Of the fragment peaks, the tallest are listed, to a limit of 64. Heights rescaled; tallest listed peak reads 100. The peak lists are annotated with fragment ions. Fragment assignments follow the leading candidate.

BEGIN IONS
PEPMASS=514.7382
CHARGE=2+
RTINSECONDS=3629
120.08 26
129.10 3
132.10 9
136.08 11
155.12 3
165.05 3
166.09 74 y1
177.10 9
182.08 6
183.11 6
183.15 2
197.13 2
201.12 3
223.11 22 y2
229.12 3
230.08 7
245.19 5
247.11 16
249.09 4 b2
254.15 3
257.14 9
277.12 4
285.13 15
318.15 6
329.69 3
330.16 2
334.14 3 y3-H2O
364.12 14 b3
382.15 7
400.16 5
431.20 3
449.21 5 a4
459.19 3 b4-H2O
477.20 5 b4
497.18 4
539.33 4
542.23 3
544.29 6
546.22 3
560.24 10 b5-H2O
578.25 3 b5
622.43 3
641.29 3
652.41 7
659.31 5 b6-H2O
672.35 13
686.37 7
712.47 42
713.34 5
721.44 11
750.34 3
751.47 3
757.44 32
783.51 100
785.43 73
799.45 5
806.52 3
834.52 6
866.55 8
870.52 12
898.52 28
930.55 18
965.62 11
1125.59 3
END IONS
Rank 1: TM(+15.99)DLTVEGF [secure, 99%]
Molecular formula: C44H69N9O17S
Mass error: +8.4 ppm
Explained intensity: 20%
Backbone bonds with an ion: 6 of 8
Protein: Transmembrane protein 120A (TMEM120A, Q9BXJ8)
Apparently also in the isolation window: VM(+15.99)APRTLLL/2 at m/z 515.31, with y1 132.10, y2 245.19, b2 247.11, b3 318.15, b6 672.35, y6 712.47, y7 783.51, b7 785.43, b8 898.52, y8 930.55

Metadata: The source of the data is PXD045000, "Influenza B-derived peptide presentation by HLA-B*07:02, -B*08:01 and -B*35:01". Sampled organism(s): Homo sapiens. The study identifies influenza B virus peptides presented by HLA-B*07:02, -B*08:01 and -B*35:01, using C1R B-lymphoblastoid cells transfected with each allele, infected with influenza B or left uninfected, and profiling HLA class I immunopeptidomes. This deposit holds the uninfected C1R.B*07:02 and C1R.B*35:01 samples, each split into 9 peptide fraction pools. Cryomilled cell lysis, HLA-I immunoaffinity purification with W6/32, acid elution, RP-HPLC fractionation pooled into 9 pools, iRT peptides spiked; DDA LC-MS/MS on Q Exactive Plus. Recorded for this sample: strain: C1R.B*35:01; material: B-lymphoblastoid cells; genotype: transfected with HLA-B*35:01; treatment: uninfected; extract: HLA class I peptides immunopurified with W6/32 antibody; fraction: pool 6. The peptides under study were measured in the absence of a protease digestion step.